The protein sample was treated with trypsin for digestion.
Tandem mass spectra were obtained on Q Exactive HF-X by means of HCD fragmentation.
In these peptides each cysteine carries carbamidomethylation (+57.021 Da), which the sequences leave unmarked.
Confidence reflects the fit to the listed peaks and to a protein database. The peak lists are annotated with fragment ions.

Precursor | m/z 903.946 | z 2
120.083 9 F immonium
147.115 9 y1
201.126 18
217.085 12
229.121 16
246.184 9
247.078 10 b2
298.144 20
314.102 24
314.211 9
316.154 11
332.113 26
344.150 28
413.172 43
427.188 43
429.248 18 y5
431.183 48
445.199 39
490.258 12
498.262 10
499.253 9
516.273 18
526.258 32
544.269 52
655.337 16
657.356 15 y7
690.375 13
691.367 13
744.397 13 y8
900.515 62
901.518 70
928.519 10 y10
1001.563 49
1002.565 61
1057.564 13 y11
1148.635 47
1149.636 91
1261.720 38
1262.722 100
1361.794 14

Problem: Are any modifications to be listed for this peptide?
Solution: No, nothing to report.

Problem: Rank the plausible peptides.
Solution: DMFDQLEALSLDGPAGK (high, 99%)
Likely interfering peptide: IDDTVLFTPLSLEDVK (2+, m/z 902.99): b2 229.121, y2 246.184, b3 344.150, b4 445.199, y4 490.258, b5 544.269, y6 690.375, y8 900.515, y9 1001.563, y10 1148.635, y11 1261.720